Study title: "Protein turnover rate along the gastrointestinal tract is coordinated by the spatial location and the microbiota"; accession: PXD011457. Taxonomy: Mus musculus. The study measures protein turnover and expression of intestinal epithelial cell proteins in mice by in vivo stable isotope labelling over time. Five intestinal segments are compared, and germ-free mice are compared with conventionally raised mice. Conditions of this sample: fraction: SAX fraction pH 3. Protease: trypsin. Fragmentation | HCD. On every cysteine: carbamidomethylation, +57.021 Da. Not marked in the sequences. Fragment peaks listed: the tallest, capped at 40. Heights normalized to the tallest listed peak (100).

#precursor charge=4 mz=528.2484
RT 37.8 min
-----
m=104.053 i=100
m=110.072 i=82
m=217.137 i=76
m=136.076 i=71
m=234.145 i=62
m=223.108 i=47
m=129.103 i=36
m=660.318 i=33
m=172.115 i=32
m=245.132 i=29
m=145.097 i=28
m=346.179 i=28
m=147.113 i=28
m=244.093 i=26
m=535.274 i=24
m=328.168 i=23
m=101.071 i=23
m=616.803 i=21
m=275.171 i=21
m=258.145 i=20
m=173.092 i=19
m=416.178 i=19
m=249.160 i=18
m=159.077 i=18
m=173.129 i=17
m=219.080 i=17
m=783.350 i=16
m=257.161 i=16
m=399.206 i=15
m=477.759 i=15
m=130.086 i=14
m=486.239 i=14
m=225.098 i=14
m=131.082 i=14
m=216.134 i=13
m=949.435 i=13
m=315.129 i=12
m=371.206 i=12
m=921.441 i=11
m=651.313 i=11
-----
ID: MLTAQDMSYDEARNLHSK - 99%
Calculated mass: 2108.9619 Da
Precursor mass error: +1.2 ppm
Share of listed intensity explained: 78%
Bonds covered: 10 of 17
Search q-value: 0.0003
Protein: Spectrin beta chain, non-erythrocytic 1 (Sptbn1, Q62261)
Fragment annotation: 101.071 is imm(Q), 104.053 is imm(M), 110.072 is imm(H), 129.103 is y1-H2O, 130.086 is y1-NH3, 136.076 is imm(Y), 145.097 is TA-CO internal, 147.113 is y1, 173.092 is TA internal, 216.134 is y2-H2O, 217.137 is a2, 219.080 is MS internal, 225.098 is HS internal, 234.145 is y2, 244.093 is QD internal, 245.132 is b2, 315.129 is AQD internal, 328.168 is b3-H2O, 346.179 is b3, 371.206 is y3, 399.206 is b4-H2O, 416.178 is TAQD internal, 477.759 is y8(2+), 535.274 is y9(2+), 616.803 is y10(2+), 651.313 is y11-H2O(2+), 660.318 is y11(2+), 783.350 is y13(2+)